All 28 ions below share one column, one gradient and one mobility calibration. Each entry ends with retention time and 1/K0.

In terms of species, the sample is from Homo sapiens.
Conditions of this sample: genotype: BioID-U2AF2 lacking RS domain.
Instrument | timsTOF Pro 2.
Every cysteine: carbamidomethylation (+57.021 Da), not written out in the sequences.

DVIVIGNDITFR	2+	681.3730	81.1	0.997
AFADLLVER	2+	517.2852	70.2	0.877
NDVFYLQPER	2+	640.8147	60.9	0.957
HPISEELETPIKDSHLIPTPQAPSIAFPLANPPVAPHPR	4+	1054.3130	85.8	1.239
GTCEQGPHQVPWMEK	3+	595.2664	46.8	0.837
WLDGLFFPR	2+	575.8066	92.7	0.898
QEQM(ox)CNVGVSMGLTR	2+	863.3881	54.5	1.085
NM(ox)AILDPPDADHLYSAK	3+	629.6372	61.0	0.938
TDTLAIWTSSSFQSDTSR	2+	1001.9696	78.1	1.188
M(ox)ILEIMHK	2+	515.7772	47.1	0.882
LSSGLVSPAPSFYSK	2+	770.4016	65.7	1.057
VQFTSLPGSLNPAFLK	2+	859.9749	87.3	1.085
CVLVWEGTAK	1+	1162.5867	59.2	1.422
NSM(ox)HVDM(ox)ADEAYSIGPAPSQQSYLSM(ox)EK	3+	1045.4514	58.8	1.052
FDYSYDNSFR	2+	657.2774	58.5	0.968
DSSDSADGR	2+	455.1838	9.3	0.760
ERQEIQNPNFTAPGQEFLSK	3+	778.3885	65.2	0.956
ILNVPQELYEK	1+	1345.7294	66.1	1.422
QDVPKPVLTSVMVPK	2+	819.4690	64.5	1.102
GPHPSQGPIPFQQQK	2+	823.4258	40.4	1.082
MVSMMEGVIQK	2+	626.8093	61.8	0.952
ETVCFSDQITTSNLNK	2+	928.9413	61.6	1.152
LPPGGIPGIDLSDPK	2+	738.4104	74.9	1.043
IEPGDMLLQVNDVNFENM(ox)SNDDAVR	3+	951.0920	88.0	1.018
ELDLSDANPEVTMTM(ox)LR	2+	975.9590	77.7	1.164
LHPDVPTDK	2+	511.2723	33.1	0.875
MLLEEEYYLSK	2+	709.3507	71.2	1.052
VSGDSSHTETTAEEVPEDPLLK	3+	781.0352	61.0	0.957